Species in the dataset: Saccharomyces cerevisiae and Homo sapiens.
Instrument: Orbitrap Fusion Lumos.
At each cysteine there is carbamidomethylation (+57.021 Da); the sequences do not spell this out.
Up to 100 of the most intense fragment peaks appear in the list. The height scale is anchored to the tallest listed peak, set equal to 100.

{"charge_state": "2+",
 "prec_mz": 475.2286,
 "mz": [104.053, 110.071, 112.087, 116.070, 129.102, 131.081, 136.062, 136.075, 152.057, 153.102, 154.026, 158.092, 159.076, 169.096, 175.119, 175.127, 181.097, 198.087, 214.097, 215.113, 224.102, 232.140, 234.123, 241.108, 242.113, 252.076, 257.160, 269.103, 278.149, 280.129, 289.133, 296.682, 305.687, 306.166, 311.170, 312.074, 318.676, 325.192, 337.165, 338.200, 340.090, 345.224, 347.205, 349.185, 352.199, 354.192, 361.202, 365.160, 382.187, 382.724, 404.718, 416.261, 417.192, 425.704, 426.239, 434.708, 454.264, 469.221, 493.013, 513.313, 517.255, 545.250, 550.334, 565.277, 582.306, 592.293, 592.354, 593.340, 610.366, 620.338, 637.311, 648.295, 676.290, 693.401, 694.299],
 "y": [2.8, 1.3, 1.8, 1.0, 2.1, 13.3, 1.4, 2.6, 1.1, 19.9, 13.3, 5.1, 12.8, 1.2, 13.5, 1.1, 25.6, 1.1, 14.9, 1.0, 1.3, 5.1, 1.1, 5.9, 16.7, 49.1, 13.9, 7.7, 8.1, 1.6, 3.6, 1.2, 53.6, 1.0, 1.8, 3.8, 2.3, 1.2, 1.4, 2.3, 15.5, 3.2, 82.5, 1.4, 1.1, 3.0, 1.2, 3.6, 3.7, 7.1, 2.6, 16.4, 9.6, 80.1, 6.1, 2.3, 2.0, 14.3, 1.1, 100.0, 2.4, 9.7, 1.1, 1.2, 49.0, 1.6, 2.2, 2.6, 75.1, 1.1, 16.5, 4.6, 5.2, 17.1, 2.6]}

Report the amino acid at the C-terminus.
R = arginine.

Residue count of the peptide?
9 residues in total.

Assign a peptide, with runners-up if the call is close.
{"SAT[Phospho]PPAIGR": "very strong, 99%"}

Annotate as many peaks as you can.
m/z 112.087: imm. R-NH3
m/z 131.081: a2
m/z 158.092: y1-NH3
m/z 159.076: b2
m/z 169.096: int(PA)
m/z 175.119: y1
m/z 215.113: y2-NH3
m/z 232.140: y2
m/z 242.113: b3-H3PO4
m/z 257.160: y5^2+
m/z 305.687: y6^2+
m/z 340.090: b3
m/z 345.224: y3
m/z 347.205: y7-H3PO4^2+
m/z 382.724: y8-H3PO4^2+
m/z 416.261: y4
m/z 426.239: precursor-H3PO4^2+
m/z 513.313: y5
m/z 593.340: y6-NH3
m/z 610.366: y6
m/z 620.338: b7-H3PO4
m/z 693.401: y7-H3PO4

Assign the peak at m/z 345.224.
m/z 345.224 is identified as y3, representing the last 3 residues (IGR), charge 1+.

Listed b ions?
b2 and b3.

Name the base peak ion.
You are looking at y5 at m/z 513.313, which corresponds to the last 5 residues (PAIGR), charge 1+.